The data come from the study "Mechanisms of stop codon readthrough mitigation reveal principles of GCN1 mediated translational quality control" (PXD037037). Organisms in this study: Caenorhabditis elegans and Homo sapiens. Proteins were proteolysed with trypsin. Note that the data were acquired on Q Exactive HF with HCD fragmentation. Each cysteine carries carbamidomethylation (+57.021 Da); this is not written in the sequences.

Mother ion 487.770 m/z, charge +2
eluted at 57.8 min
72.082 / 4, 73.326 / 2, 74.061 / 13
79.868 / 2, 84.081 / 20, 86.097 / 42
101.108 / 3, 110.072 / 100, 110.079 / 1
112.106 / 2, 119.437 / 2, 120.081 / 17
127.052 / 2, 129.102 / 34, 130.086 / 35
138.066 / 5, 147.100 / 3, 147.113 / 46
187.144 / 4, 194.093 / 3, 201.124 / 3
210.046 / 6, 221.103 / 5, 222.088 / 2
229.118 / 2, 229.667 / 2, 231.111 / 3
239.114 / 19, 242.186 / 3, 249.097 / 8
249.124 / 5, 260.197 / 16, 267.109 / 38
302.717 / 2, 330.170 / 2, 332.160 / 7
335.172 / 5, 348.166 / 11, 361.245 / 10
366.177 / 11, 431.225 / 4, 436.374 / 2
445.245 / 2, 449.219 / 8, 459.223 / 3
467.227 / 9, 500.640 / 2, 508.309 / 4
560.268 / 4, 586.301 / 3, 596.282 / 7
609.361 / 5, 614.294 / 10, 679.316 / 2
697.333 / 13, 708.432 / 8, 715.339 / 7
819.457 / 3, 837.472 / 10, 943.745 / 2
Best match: HEVTFTLK [confident, 99%]
Mods: none
Bonds covered: 7 of 7
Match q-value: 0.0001
From protein: Fatty acid-binding protein homolog 2 (lbp-2, Q20224)
Position in protein: 105-112
Taxon: Caenorhabditis elegans
Neutral mass: 973.525 Da
Annotated peaks: 147.113 y(1) | 260.197 y(2) | 361.245 y(3) | 508.309 y(4) | 609.361 y(5) | 708.432 y(6) | 837.472 y(7) | 267.109 b(2) | 366.177 b(3) | 467.227 b(4) | 614.294 b(5) | 715.339 b(6) | 129.102 y(1)-18 | 130.086 y(1)-17 | 242.186 y(2)-18 | 819.457 y(7)-18 | 249.097 b(2)-18 | 348.166 b(3)-18 | 449.219 b(4)-18 | 596.282 b(5)-18 | 697.333 b(6)-18 | 239.114 a(2) | 586.301 a(5) | 201.124 int VT | 229.118 int EV | 231.111 int TF-18 | 249.124 int TF | 72.082 immonium V | 74.061 immonium T | 84.081 immonium K-17 | 86.097 immonium L/I | 101.108 immonium K | 110.072 immonium H | 120.081 immonium F